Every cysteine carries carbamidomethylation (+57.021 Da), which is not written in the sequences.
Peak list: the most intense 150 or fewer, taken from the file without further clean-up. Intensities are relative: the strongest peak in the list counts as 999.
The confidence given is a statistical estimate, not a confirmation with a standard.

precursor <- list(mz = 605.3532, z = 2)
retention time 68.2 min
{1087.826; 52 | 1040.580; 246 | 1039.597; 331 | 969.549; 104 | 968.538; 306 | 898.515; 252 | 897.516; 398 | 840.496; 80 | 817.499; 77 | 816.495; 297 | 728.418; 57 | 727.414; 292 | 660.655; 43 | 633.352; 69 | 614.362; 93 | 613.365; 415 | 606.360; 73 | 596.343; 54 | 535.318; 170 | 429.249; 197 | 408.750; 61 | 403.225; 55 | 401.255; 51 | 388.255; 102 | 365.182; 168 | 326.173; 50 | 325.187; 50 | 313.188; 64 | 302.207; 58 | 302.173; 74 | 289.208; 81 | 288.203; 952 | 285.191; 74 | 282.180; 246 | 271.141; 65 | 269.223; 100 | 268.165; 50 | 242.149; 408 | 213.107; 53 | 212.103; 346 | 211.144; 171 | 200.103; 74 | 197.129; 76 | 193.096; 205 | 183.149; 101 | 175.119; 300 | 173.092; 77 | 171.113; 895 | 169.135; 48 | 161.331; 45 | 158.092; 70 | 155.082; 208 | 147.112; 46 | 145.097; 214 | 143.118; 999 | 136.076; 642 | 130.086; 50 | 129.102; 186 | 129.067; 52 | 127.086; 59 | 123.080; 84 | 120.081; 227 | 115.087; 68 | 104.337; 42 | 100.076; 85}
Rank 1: AVAAGLNPLDLR
P(correct): 99%
Mods: none
Elemental formula: C53H92N16O16
Error: +3.4 ppm
Intensity explained: 57%
Bond coverage: 9 of 11
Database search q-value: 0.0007
From protein: Mitochondria-targeted chaperonin (CPN60_1, B7FQ72)
Protein positions: 130-141
Taxon: Phaeodactylum tricornutum
Fragment annotation:
129.067  AG internal
143.118  a2
158.092  y1-NH3
171.113  b2
175.119  y1
183.149  PL-CO internal
200.103  AAG internal
211.144  PL internal
212.103  NP internal
213.107  NP internal M+1
242.149  b3
285.191  a4
288.203  y2
289.208  y2 M+1
313.188  b4
325.187  LNP internal
326.173  PLD internal
403.225  y3
596.343  prec-H2O++
613.365  y5
727.414  y6
728.418  y6 M+1
840.496  y7
897.516  y8
898.515  y8 M+1
1039.597  y10

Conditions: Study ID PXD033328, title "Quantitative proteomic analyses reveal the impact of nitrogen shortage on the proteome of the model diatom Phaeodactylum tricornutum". The specimen is from Phaeodactylum tricornutum. Conditions of this sample: strain: Pt1 CCMP2561; material: cells; time: 7 days. Proteins were proteolysed with trypsin. Spectra were recorded on Q Exactive HF using HCD fragmentation.